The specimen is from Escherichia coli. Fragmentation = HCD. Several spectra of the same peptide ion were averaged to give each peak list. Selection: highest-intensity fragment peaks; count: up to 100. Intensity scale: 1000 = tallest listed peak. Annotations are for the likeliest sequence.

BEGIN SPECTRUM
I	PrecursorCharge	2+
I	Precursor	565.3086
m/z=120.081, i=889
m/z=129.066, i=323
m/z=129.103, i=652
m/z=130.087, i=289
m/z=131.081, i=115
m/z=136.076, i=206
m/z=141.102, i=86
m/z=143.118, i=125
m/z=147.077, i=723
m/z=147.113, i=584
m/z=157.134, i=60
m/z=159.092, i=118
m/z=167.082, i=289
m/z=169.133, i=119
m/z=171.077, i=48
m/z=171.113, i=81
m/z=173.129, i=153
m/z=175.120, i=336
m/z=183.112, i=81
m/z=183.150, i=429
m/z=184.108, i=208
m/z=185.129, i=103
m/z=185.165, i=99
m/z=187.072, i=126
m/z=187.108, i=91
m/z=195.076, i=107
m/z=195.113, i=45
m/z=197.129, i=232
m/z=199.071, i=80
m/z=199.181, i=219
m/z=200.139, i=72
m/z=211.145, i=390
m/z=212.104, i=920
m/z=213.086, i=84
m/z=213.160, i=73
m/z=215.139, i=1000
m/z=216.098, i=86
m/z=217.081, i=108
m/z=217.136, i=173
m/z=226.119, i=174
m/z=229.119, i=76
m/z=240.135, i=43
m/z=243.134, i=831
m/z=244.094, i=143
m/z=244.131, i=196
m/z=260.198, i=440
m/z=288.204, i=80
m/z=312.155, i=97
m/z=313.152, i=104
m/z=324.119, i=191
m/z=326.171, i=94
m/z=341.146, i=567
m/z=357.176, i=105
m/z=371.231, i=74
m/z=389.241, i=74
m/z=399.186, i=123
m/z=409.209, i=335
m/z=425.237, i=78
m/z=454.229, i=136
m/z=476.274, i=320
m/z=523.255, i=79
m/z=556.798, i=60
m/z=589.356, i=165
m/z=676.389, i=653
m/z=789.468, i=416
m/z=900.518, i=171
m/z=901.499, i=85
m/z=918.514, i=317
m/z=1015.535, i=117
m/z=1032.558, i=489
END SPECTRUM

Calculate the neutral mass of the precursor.
Taking the proton mass 1.00728 off the m/z and then multiplying by 2 gives 1128.603 Da.

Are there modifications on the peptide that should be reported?
No, none to report.

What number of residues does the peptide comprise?
10 residues long.

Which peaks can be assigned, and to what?
y1 at 147.113 | y2 at 260.198 | y3 at 389.241 | y4 at 476.274 | y5 at 589.356 | y6 at 676.389 | y7 at 789.468 | y8 at 918.514 | y9 at 1032.558 | b2 at 212.104 | b3 at 341.146 | b4 at 454.229 | y1-H2O at 129.103 | y1-NH3 at 130.087 | y3-H2O at 371.231 | y9-NH3 at 1015.535 | b2-NH3 at 195.076 | b3-NH3 at 324.119 | b5-H2O at 523.255 | a2 at 184.108 | a3 at 313.152 | parent-NH3^2 at 556.798 | internal-NEL at 357.176

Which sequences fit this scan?
PNELSLSELK
Probability correct: 0.99

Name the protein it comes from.
Phosphoglucosamine mutase (glmM, P31120), residues 167 to 176.